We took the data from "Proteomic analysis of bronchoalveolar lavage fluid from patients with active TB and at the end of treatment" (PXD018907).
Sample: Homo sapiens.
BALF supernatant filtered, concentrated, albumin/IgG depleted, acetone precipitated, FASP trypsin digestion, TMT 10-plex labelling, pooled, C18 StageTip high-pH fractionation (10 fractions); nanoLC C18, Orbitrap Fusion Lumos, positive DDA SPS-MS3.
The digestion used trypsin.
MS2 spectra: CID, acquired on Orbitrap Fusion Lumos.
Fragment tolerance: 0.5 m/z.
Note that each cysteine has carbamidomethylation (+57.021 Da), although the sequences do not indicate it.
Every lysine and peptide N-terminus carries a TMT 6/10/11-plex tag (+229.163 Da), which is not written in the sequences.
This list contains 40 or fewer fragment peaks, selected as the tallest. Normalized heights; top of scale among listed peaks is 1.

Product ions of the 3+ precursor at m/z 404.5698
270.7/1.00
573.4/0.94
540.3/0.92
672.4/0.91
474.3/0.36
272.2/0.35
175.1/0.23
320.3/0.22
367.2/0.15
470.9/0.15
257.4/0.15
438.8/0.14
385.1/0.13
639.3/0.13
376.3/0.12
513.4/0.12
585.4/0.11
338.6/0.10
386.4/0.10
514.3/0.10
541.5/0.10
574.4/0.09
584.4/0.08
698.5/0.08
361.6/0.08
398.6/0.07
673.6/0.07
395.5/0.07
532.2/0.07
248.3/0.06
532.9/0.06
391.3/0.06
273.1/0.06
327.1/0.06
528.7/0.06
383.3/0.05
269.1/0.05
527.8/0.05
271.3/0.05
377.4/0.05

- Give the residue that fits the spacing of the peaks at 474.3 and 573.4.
  Here the gap is 99.1, a match for valine (V) with its residue mass of 99.1.

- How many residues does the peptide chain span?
  The peptide has 8 residues.

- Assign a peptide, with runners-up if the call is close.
  MLVVHMPR
Est. probability: 99%
Other possibilities: none close

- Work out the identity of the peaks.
  175.1 = y_1; 270.7 = y_4²⁺; 272.2 = y_2; 320.3 = y_5²⁺; 385.1 = y_3-H2O; 470.9 = b_6²⁺; 474.3 = b_2; 540.3 = y_4; 541.5 = y_4 M+1; 573.4 = b_3; 574.4 = b_3 M+1; 639.3 = y_5; 672.4 = b_4; 673.6 = b_4 M+1

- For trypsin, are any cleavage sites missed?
  Count: 0.

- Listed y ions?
  y1, y2, y4 and y5.

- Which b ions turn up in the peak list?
  b2, b3, b4 and b6.

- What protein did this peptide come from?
  Antithrombin-III (SERPINC1, P01008), residues 347 to 354.